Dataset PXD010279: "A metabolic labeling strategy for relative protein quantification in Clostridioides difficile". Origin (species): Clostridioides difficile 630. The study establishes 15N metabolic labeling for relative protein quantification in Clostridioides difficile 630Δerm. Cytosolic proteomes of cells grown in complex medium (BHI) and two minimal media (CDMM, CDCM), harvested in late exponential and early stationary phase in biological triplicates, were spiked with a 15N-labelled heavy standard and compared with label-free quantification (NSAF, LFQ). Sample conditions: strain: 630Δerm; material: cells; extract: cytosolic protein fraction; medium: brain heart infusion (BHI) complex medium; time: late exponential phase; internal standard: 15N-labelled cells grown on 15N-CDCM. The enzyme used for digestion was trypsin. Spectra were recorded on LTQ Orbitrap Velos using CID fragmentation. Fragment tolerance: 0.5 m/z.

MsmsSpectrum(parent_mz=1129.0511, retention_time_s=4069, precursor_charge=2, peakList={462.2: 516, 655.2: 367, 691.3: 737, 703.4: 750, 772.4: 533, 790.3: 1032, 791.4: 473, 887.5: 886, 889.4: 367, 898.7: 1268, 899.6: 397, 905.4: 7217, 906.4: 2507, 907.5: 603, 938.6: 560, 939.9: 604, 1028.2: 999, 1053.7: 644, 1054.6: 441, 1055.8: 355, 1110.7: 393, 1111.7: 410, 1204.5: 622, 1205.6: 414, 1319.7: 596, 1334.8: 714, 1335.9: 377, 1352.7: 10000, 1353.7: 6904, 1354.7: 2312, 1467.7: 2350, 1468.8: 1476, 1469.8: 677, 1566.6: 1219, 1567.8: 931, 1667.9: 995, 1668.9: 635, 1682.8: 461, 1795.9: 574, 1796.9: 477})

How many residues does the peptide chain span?
Peptide length = 21 residues.

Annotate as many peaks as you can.
- 938.6: y_8
- 1053.7: y_9 +D
- 1352.7: y_12 +PSD
- 1467.7: y_13 +D
- 1667.9: y_15 +TV
- 898.7: y_16(2+) +K
- 1028.2: y_19(2+) +SGD
- 462.2: b_5
- 691.3: b_7 +KT
- 790.3: b_8 +V
- 905.4: b_9 +D
- 1204.5: b_12 +PSD
- 1319.7: b_13 +D
- 1682.8: b_16 +TYV
- 1334.8: y_12-H2O
- 772.4: b_8-H2O
- 887.5: b_9-H2O
- 1566.6: b_15-NH3
- 791.4: b_8 13C
- 906.4: b_9 13C
- 1054.6: y_9 13C
- 1205.6: b_12 13C
- 1335.9: y_12-H2O 13C
- 1353.7: y_12 13C
- 1468.8: y_13 13C
- 1567.8: b_15-NH3 13C
- 1668.9: y_15 13C

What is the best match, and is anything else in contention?
MASGDKTVDPSDDTYVLTLTK
ID confidence: 99%
Alternatives: none found

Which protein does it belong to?
Hemagglutinin/adhesin cwpV (cwpV, Q188W0), residues 656 to 676.

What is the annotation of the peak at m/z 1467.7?
The signal at m/z 1467.7 corresponds to y_13, namely the last 13 residues (DPSDDTYVLTLTK), charge 1+.

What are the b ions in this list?
b5, b7, b8, b9, b12, b13 and b16.